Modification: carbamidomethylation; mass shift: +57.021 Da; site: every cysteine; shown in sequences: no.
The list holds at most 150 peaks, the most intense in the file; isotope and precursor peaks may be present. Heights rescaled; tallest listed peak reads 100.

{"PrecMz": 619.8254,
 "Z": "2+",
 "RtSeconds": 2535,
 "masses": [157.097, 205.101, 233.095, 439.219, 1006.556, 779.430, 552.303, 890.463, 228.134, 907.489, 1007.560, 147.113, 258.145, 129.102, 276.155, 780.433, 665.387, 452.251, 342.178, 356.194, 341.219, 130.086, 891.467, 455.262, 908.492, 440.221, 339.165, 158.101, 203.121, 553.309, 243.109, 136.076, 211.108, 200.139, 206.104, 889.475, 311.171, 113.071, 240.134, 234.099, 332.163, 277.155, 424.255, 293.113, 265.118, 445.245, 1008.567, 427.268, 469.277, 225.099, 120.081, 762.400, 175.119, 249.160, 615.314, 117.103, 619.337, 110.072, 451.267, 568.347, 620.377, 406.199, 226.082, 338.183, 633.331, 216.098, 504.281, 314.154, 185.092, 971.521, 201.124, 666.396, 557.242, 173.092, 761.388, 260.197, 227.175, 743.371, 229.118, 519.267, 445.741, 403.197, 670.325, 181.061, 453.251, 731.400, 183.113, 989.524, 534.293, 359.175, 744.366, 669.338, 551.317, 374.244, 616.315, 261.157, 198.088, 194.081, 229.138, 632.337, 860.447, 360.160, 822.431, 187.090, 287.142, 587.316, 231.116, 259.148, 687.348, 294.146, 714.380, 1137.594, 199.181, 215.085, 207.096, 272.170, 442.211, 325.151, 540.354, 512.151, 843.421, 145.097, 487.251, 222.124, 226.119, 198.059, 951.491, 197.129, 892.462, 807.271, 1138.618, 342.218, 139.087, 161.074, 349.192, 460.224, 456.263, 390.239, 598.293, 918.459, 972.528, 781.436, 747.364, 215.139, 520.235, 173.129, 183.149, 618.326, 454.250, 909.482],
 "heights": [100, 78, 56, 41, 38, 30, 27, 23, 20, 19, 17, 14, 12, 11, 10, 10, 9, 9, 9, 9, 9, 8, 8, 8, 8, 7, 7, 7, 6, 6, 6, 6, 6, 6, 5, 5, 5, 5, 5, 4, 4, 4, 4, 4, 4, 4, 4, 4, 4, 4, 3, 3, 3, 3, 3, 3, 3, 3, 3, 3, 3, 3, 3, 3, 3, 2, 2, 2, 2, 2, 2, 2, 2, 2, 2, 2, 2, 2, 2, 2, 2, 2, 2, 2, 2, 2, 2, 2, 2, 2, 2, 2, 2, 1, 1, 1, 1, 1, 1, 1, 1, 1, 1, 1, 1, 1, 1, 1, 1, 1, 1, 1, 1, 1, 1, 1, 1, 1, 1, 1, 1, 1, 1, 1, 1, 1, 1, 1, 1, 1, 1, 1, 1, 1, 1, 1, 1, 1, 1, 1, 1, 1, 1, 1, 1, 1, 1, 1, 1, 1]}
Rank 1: TMVQNIIYEK
Assignment confidence: 99%
Calculated mass: 1237.6377 Da
Intensity explained: 69%
Order not fixed by the main ion series: none
Peaks accounted for: 129.10 y_1-H2O, 130.09 y_1-NH3, 136.08 imm(Y), 147.11 y_1, 199.18 int II-CO, 200.14 int VQ-CO, 203.12 int MV-CO, 205.10 a_2, 206.10 a_2 M+1, 215.09 b_2-H2O, 227.18 int II, 228.13 int VQ, 229.14 int VQ M+1, 231.12 int MV, 233.10 b_2, 234.10 b_2 M+1, 243.11 int QN, 249.16 int IY-CO, 258.15 y_2-H2O, 259.15 y_2-H2O M+1, 265.12 int YE-CO, 276.16 y_2, 277.16 int IY, 293.11 int YE, 314.15 b_3-H2O, 332.16 b_3, 341.22 int NII, 342.18 int VQN, 356.19 int QNI, 359.18 int MVQ, 390.24 int IIY, 406.20 int IYE, 439.22 y_3, 440.22 y_3 M+1, 442.21 b_4-H2O, 445.25 y_7-H2O++, 455.26 int VQNI, 456.26 int VQNI M+1, 460.22 b_4, 469.28 int QNII, 504.28 int NIIY, 534.29 y_4-H2O, 552.30 y_4, 553.31 y_4 M+1, 557.24 b_5-NH3, 665.39 y_5, 666.40 y_5 M+1, 669.34 b_6-H2O, 670.33 b_6-NH3, 687.35 b_6, 762.40 y_6-NH3, 779.43 y_6, 780.43 y_6 M+1, 781.44 y_6 M+2, 889.48 y_7-H2O, 890.46 y_7-NH3, 891.47 y_7-NH3 M+1, 907.49 y_7, 908.49 y_7 M+1, 989.52 y_8-NH3, 1006.56 y_8, 1007.56 y_8 M+1, 1008.57 y_8 M+2, 1137.59 y_9

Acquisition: The sample originates from Homo sapiens. Fragmentation was carried out by HCD.